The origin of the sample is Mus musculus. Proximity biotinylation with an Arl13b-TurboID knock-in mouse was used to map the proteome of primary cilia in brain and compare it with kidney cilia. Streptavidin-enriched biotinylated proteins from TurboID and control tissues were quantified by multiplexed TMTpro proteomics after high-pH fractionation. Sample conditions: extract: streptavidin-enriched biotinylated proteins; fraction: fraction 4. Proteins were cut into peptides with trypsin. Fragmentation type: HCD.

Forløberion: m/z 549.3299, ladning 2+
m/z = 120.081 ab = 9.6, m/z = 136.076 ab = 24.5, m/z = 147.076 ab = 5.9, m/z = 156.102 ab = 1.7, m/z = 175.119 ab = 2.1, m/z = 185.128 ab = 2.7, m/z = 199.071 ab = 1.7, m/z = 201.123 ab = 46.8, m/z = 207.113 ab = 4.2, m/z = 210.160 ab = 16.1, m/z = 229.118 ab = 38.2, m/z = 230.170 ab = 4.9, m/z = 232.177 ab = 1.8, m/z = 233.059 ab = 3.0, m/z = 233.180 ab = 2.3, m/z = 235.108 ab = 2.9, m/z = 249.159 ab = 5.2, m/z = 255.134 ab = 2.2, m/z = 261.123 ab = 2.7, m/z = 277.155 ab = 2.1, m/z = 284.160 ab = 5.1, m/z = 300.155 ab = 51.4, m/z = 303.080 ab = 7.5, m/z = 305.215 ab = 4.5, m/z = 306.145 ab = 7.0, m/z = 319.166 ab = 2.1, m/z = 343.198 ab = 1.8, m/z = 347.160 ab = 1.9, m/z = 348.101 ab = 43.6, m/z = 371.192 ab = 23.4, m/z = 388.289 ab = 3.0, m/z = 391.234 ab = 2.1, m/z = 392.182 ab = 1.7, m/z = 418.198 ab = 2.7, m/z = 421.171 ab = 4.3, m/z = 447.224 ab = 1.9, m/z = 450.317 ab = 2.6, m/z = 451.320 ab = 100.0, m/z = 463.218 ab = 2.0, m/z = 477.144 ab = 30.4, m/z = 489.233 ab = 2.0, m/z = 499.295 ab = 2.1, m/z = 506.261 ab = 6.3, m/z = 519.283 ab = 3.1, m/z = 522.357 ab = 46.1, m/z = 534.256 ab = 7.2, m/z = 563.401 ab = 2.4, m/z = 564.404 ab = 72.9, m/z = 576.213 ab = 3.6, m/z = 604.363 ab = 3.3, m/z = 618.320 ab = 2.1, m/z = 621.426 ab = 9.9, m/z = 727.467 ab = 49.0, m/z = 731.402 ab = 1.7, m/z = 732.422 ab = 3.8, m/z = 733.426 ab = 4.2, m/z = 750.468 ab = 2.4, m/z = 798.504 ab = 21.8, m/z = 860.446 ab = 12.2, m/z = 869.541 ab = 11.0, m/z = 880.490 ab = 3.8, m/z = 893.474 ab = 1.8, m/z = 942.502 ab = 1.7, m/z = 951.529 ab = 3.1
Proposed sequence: DIAAYIK(tmtpro)
Match confidence: 95%
Formula: C45[13C]7H85N9[15N]2O14; Theoretical neutral mass: 1096.6453 Da; Bonds covered: 5 of 6; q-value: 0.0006; Protein: Dynein light chain 2, cytoplasmic (Dynll2, Q9D0M5); Residues: 37-43; Organism: Mus musculus; Neutral mass: 1096.645 Da; Stretches of unproven order: D1-I2
Assignments: 136.076: immonium Y; 185.128: int IA; 201.123: a2; 207.113: int AY-CO; 229.118: b2; 235.108: int AY; 249.159: int YI-CO; 277.155: int YI; 300.155: b3; 305.215: whole tag; 306.145: int AAY; 343.198: a4; 371.192: b4; 451.320: y1; 506.261: a5; 534.256: b5; 564.404: y2; 727.467: y3; 798.504: y4; 869.541: y5